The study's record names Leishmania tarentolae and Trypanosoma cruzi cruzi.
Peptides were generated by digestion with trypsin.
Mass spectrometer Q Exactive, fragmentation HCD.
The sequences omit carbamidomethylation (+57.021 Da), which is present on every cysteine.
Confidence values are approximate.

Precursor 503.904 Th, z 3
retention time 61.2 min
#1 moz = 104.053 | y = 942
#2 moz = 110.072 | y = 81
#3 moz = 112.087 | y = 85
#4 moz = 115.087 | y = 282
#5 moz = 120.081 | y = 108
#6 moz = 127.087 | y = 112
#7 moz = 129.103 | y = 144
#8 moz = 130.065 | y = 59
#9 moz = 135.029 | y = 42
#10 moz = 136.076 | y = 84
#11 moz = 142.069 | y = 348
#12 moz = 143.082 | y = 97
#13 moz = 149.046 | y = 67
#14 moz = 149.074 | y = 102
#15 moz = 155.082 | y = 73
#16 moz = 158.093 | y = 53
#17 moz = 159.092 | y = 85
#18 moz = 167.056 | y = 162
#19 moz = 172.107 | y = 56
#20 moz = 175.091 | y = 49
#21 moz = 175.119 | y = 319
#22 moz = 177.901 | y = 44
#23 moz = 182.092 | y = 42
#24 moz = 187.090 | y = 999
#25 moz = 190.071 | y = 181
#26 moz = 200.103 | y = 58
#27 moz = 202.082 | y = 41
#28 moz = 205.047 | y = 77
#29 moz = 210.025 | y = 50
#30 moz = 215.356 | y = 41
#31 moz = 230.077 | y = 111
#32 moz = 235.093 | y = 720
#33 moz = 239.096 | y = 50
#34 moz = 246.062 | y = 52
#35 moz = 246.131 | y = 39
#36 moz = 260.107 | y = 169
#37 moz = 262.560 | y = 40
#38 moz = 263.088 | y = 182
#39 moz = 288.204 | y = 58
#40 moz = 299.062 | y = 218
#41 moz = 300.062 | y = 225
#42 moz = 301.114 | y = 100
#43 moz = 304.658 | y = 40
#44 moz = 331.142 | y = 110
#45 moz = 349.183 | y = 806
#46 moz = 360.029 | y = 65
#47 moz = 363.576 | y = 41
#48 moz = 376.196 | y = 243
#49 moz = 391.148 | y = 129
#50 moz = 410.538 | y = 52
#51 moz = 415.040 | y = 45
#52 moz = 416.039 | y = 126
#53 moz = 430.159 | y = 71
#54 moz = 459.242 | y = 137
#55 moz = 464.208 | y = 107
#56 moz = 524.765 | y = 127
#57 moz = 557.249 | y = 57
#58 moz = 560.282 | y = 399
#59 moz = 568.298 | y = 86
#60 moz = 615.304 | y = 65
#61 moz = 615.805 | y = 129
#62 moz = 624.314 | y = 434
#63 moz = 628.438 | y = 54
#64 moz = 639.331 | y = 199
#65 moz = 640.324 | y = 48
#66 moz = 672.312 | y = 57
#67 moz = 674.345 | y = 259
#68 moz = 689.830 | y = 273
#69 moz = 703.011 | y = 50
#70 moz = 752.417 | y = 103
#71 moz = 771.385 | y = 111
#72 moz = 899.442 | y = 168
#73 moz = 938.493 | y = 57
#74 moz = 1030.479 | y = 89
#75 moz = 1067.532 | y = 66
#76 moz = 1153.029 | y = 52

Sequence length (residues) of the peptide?
13 amino acid residues.

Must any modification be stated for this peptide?
Yes. The peptide carries the following: deamidation on N10.

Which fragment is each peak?
104.053: imm(M); 349.183: y3; 235.093: a2; 624.314: y11++; 560.282: y10++; 175.119: y1; 689.830: y12++; 674.345: y6; 263.088: b2; 260.107: internal MQ; 459.242: y8++; 391.148: b3; 615.805: y11-NH3++; 524.765: y9++; 331.142: internal MQA; 464.208: y4; 112.087: imm(R-NH3); 615.304: y11-H2O++; 200.103: internal QA; 172.107: internal QA-CO; 158.093: y1-NH3

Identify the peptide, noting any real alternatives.
MMQAMSRPLN[Deamidated]SSR
Confidence: almost certain